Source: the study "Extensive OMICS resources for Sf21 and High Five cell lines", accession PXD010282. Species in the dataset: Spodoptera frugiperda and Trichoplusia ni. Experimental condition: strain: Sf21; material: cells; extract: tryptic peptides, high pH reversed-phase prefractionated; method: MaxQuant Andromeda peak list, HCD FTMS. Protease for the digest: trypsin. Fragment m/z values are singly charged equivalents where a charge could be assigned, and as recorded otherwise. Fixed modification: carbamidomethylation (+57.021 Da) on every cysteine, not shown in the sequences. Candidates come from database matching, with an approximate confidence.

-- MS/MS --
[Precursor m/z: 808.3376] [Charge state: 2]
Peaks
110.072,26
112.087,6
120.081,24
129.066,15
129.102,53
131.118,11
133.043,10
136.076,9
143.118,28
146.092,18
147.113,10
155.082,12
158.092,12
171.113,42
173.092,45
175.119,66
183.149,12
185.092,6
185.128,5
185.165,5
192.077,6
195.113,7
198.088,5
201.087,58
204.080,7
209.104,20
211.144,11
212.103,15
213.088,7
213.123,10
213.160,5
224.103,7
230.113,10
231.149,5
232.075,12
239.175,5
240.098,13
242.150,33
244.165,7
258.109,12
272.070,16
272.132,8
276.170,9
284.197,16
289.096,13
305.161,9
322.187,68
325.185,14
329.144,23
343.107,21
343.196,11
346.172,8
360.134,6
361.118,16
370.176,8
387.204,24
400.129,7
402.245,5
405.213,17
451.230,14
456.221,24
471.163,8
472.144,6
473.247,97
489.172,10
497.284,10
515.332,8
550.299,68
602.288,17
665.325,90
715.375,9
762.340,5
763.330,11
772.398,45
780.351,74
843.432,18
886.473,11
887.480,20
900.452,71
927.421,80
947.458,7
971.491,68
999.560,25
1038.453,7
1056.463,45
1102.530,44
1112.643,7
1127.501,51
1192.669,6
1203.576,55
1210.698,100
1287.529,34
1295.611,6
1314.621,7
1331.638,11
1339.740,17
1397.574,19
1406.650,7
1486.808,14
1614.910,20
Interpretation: AEQCAEFN[Deamidated]DVEFR
Confidence: confident, 99%
Not ruled out: -
Molecular formula: C68H98N18O26S | Precursor error: -0.9 ppm | Share of listed intensity explained: 40% | Cleavages seen: 11 of 12 | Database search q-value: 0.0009 | Order not shown by the fragments: A1-E2
Peak identities:
112.087 → imm. R-NH3
120.081 → imm. F
133.043 → imm. C(cam)
158.092 → y1-NH3
173.092 → a2
175.119 → y1
201.087 → b2
305.161 → y2-NH3
322.187 → y2
329.144 → b3
343.107 → internal CAE-H2O
360.134 → internal QCA
361.118 → internal CAE
451.230 → y3
471.163 → b4-H2O
472.144 → b4-NH3
489.172 → b4
550.299 → y4
665.325 → y5
762.340 → y6-H2O
763.330 → y6-NH3
780.351 → y6
927.421 → y7
1038.453 → y8-H2O
1056.463 → y8
1127.501 → y9
1287.529 → y10
1397.574 → y11-H2O